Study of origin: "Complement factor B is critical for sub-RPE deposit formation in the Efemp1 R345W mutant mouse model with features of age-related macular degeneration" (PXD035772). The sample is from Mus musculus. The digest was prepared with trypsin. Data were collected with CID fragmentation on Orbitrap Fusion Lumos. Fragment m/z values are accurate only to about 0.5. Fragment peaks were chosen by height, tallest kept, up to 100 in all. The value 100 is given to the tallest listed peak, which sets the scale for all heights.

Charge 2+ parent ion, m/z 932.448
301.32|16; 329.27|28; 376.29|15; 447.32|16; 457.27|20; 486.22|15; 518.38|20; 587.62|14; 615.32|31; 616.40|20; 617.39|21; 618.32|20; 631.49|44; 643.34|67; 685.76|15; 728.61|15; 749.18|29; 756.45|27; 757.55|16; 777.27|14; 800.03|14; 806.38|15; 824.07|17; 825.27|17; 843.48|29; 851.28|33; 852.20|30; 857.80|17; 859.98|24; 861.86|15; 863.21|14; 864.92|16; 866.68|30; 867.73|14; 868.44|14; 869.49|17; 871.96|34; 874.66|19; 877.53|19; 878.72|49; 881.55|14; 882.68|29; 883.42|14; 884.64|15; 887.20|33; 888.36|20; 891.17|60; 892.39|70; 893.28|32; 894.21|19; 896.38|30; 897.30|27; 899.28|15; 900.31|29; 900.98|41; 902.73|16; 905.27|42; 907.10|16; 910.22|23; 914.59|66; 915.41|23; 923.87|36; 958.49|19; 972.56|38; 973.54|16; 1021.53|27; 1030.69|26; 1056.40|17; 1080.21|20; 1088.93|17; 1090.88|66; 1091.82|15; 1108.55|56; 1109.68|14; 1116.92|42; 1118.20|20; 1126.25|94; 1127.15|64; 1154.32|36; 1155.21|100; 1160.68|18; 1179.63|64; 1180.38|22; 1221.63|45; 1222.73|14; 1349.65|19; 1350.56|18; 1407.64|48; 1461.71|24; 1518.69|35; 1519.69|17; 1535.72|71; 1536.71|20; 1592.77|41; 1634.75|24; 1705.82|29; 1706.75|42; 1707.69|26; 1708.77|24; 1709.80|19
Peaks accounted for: y(14) = 1535.72 | y(8) = 892.39 | b(4) = 643.34 | y(10) = 1108.55 | y(13) = 1407.64 | y(11) = 1221.63 | b(13) = 1592.77 | b(7) = 972.56 | p-H2O²⁺ = 923.87 | y(8) isotope = 893.28 | b(6) = 843.48 | b(1) = 329.27 | y(9) = 1021.53 | b(5) = 756.45 | b(12) = 1461.71 | y(14) isotope = 1536.71 | b(2) or y(4)-NH3 = 457.27 | a(1) = 301.32 | b(7) isotope = 973.54 | b(5) isotope = 757.55 | y(11) isotope = 1222.73 | y(10) isotope = 1109.68
Leading candidate: [TMT6plex]-VQGELSESNC[Carbamidomethyl]GAMPR, probability 99%
Mods: a TMT 6/10/11-plex tag on the N-terminus and carbamidomethylation on C10 | Elemental formula: C72[13C]4H127N22[15N]O27S2 | Bond coverage: 8 of 14 | Protein match: Contactin-associated protein 1 (Cntnap1, O54991) | Order not fixed by the main ion series: G3-E4, S8-A12, P14-R15